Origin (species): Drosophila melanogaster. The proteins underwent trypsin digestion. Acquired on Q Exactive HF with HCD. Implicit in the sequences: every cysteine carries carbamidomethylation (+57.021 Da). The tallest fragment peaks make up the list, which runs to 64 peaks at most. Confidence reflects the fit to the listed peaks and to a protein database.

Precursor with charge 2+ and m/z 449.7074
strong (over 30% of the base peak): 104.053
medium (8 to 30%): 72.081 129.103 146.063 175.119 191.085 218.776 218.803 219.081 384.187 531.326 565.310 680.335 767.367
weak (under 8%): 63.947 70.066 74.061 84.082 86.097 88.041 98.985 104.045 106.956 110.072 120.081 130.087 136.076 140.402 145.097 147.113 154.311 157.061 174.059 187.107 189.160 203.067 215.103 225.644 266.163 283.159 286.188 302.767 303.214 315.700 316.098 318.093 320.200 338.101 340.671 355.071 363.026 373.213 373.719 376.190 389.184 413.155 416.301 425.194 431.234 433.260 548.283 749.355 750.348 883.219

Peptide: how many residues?
Number of residues: 7.

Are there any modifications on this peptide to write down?
Modifications to report: none.

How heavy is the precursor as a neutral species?
Using (m/z − 1.00728) × 2, the mass is 897.400 Da.

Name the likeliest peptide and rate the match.
MSDDFKR (confidence 98%)

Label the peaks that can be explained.
K-NH3 immonium 84.082
D immonium 88.041
M immonium 104.053
F immonium 120.081
y1+ 175.119
a2+ 191.085
internal-SD 203.067
b2+ 219.081
y4++ 283.159
y2-NH3+ 286.188
y2+ 303.214
b3-H2O+ 316.098
internal-SDD 318.093
y5++ 340.671
y6++ 384.187
y3-NH3+ 433.260
y4-NH3+ 548.283
y4+ 565.310
y5+ 680.335
y6-H2O+ 749.355
y6-NH3+ 750.348
y6+ 767.367

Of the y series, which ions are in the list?
y1, y2, y4, y5 and y6.